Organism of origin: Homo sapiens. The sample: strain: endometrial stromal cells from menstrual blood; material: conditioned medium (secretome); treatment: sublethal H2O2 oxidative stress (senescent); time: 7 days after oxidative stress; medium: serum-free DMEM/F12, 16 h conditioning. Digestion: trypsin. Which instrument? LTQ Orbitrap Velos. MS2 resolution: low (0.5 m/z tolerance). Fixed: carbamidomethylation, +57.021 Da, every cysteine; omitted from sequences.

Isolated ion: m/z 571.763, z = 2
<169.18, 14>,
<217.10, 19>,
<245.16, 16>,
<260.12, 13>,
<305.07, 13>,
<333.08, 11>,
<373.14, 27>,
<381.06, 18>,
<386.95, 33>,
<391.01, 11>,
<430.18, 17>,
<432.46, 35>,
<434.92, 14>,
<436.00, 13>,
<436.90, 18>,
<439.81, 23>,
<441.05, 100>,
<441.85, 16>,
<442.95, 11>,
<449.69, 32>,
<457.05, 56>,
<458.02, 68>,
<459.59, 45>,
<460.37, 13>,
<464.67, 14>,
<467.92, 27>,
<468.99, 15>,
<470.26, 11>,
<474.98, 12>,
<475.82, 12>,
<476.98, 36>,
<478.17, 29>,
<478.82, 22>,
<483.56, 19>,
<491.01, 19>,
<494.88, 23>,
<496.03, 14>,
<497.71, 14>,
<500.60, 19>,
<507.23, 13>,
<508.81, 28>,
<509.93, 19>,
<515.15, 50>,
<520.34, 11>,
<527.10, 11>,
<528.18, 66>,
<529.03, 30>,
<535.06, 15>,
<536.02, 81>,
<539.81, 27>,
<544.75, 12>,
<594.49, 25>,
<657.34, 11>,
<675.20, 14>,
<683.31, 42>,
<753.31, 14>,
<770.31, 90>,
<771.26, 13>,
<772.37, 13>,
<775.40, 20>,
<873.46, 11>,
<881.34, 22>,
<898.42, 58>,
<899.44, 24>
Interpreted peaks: y3 +M(ox)SK (381.06), y6 +SQS (683.31), y7 +S (770.31), y8 +Q (898.42), y8^2 (449.69), y9^2 +M (515.15), b2 +IM (245.16), b3 +Q (373.14), b6 +SSQ (675.20), y7-17 (753.31), b6-18 (657.34), a2 or y2-17 (217.10), y8-17 or a8 (881.34), y7 13C (771.26), y8 13C (899.44)
Peptide: IMQSSQSM(ox)SK
Estimated confidence: near certain
PTMs: oxidation on M8; Molecular formula: C44H79N13O18S2; Explained intensity: 27%; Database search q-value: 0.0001; From protein: Attractin (ATRN, O75882); Protein positions: 841-850; Measured neutral mass: 1141.511 Da